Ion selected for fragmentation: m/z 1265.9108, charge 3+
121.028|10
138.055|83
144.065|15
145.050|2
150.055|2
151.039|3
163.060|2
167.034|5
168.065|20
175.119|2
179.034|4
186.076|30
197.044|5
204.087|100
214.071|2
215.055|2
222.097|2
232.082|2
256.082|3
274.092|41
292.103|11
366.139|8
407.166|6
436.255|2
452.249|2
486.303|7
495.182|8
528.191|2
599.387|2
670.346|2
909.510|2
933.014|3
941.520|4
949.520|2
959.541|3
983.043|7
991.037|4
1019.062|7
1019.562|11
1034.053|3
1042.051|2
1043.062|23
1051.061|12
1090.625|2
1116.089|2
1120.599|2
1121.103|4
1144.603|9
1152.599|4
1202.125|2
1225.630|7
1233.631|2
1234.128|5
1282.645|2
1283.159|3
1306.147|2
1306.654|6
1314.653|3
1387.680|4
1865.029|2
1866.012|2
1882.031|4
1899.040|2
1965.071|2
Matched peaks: y1 +R at 175.12, y4 +PTL at 486.30, y5 +L at 599.39, y10 at 1090.63, b1 +[+304.2071]-M at 436.26, HexNAc fragment oxonium at 138.06, HexNAc fragment oxonium at 144.07, HexNAc-2H2O oxonium at 168.07, HexNAc-H2O oxonium at 186.08, HexNAc oxonium at 204.09, NeuAc-H2O oxonium at 274.09, NeuAc oxonium at 292.10, HexHexNAc oxonium at 366.14, Hex2HexNAc oxonium at 528.19, Y0(2+) at 941.52, Y1(2+) at 1043.06, Y2(2+) at 1144.60, Y3(2+) at 1225.63, Y4(2+) at 1306.65, Y5(2+) at 1387.68, Y0 at 1882.03
Match: [+304.2071]-MIENGSLSFLPTLR, glycosylated (about 1914 Da of glycan, composition uncertain) (high, 90%)
Measured neutral mass: 3794.711 Da

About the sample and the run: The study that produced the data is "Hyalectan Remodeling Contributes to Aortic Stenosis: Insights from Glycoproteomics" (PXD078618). Origin (species): Homo sapiens. Guanidine HCl extracts of valve leaflets; reduction, alkylation, trypsin/LysC digestion, C18 cleanup, TMTpro 16plex labelling, HILIC-Z glycopeptide enrichment into 16 fractions; nanoLC C18 on Orbitrap Ascend with HCD-alt-EThcD. Sample conditions: material: aortic valve leaflet; extract: guanidine HCl extract, glycopeptide enriched (HILIC-Z); multiplexed groups: control valve, noncalcified and calcified regions of diseased valve, pooled reference. The protease used was trypsin. MS instrument: Orbitrap Ascend | fragmentation: HCD.